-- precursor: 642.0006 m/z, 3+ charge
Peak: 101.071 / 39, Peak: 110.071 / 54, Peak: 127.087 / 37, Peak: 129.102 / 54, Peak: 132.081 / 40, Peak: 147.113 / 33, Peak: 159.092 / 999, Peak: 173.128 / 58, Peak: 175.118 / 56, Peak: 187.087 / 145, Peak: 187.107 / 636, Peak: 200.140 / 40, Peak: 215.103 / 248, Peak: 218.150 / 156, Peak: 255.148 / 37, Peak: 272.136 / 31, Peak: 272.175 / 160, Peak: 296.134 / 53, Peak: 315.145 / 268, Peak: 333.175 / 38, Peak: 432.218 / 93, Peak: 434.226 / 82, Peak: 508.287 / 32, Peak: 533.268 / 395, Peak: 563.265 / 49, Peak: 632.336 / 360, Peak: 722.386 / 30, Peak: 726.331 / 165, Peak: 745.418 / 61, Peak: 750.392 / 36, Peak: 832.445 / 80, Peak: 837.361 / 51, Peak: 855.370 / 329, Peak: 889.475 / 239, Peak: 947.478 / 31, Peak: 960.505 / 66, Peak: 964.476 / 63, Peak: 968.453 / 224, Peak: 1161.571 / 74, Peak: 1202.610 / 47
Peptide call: DVLGTHVNQAGSLVTE(+14.02)NR
Est. probability: 0.90
Modifications: methylation on E16
Chemical formula: C80H134N26O29
Calculated mass: 1922.9810 Da
Error: -0.5 ppm
Explained intensity: 46%
Bonds covered: 10 of 17
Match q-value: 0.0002
Protein match: Alanine--tRNA ligase (alaS, O34526)
Residues whose order the peaks leave open: D1-V2, L3-V7, N8-Q9, E16-N17
Explained peaks:
Peak: 101.071 / 39 "imm. Q", Peak: 110.071 / 54 "imm. H", Peak: 127.087 / 37 "none", Peak: 129.102 / 54 "none", Peak: 132.081 / 40 "none", Peak: 147.113 / 33 "none", Peak: 159.092 / 999 "none", Peak: 173.128 / 58 "none", Peak: 175.118 / 56 "y1", Peak: 187.087 / 145 "none", Peak: 187.107 / 636 "a2", Peak: 200.140 / 40 "none", Peak: 215.103 / 248 "b2", Peak: 218.150 / 156 "none", Peak: 255.148 / 37 "none", Peak: 272.136 / 31 "y2-NH3", Peak: 272.175 / 160 "none", Peak: 296.134 / 53 "int(GTH)", Peak: 315.145 / 268 "none", Peak: 333.175 / 38 "none", Peak: 432.218 / 93 "y3", Peak: 434.226 / 82 "none", Peak: 508.287 / 32 "none", Peak: 533.268 / 395 "y4", Peak: 563.265 / 49 "none", Peak: 632.336 / 360 "y5", Peak: 722.386 / 30 "b7", Peak: 726.331 / 165 "none", Peak: 745.418 / 61 "y6", Peak: 750.392 / 36 "none", Peak: 832.445 / 80 "y7", Peak: 837.361 / 51 "none", Peak: 855.370 / 329 "none", Peak: 889.475 / 239 "y8", Peak: 947.478 / 31 "none", Peak: 960.505 / 66 "y9", Peak: 964.476 / 63 "b9", Peak: 968.453 / 224 "none", Peak: 1161.571 / 74 "b12-H2O", Peak: 1202.610 / 47 "y11"

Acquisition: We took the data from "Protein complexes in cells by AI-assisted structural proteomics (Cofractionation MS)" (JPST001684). The origin of the sample is Bacillus subtilis subsp. subtilis str. 168. Conditions of this sample: strain: 168. Digestion protease: trypsin. For these measurements the instrument was Q Exactive.